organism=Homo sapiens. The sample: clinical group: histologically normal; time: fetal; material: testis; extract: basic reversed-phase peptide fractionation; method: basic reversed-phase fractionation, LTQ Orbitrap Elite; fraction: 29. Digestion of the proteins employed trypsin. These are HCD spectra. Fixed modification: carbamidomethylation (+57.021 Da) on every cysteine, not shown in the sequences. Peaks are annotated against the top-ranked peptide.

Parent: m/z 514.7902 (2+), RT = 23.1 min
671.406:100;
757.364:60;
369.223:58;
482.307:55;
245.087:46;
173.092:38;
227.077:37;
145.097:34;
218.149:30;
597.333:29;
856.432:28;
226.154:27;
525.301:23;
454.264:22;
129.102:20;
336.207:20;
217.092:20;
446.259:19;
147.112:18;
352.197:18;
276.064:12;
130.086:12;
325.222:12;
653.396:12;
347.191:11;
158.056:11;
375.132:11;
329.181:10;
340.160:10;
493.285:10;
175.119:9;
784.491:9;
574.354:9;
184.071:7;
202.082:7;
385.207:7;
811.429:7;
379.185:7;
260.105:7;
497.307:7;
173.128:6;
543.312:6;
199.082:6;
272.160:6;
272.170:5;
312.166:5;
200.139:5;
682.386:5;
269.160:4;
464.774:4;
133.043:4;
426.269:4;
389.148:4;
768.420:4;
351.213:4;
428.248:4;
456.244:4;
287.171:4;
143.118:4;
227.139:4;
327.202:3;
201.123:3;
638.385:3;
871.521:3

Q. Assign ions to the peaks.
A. 671.406 is y6, 245.087 is b3, 227.077 is b3-H2O, 218.149 is y2, 226.154 is internal-PK, 525.301 is internal-PKVEA, 454.264 is internal-PKVE, 129.102 is y1-H2O, 336.207 is y6 2+, 217.092 is a3, 446.259 is y4, 147.112 is y1, 130.086 is y1-NH3, 325.222 is internal-PKV, 653.396 is y6-H2O, 347.191 is y3, 158.056 is b2, 329.181 is y3-H2O, 340.160 is b4-H2O, 784.491 is y7, 574.354 is y5, 811.429 is b8, 200.139 is y2-H2O, 682.386 is b7, 464.774 is y9 2+, 426.269 is internal-SLPK, 428.248 is y4-H2O, 327.202 is y6-H2O 2+, 201.123 is y2-NH3, 871.521 is y8

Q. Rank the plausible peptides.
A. (+43.01)-GGSLPKVEAK, 99%

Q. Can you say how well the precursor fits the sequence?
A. That is an error of -0.4 ppm, since the calculated m/z is 514.7904.

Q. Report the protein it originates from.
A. Nucleophosmin (NPM1, P06748), residues 258 to 267.